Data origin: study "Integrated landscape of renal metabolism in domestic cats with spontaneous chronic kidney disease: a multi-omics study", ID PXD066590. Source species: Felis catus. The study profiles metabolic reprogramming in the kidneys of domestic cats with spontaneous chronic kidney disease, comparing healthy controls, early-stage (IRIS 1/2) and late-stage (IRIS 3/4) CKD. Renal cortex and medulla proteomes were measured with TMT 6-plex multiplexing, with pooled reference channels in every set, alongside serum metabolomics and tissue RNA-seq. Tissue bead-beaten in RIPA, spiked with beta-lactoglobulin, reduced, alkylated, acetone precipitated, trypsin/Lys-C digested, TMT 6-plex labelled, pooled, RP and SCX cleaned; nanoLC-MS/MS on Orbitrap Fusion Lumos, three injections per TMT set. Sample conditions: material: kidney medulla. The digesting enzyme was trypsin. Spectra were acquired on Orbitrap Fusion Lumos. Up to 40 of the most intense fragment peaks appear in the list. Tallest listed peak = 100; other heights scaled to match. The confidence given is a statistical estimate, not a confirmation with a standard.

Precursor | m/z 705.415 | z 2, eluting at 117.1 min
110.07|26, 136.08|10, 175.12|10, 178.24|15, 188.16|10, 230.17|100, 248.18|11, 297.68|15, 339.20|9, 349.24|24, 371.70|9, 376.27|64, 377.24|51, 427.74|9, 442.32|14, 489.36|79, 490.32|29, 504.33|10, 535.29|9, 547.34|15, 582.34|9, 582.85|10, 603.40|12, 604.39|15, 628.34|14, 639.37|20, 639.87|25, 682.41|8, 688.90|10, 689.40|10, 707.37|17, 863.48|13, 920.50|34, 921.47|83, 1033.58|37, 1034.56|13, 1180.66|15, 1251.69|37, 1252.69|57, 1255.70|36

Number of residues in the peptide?
8 residues.

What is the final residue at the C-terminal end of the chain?
Lysine [K].

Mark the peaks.
230.17 (whole tag) | 349.24 (a1+) | 376.27 (y1+) | 377.24 (b1+) | 489.36 (y2+) | 490.32 (b2+) | 547.34 (b3+) | 604.39 (y3+) | 707.37 (b4+) | 863.48 (y5+) | 920.50 (y6+) | 921.47 (b6+) | 1033.58 (y7+) | 1034.56 (b7+)

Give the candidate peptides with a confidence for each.
1. [+229.1629]-FLGC[+57.0215]VDIK[+229.1629] (0.99)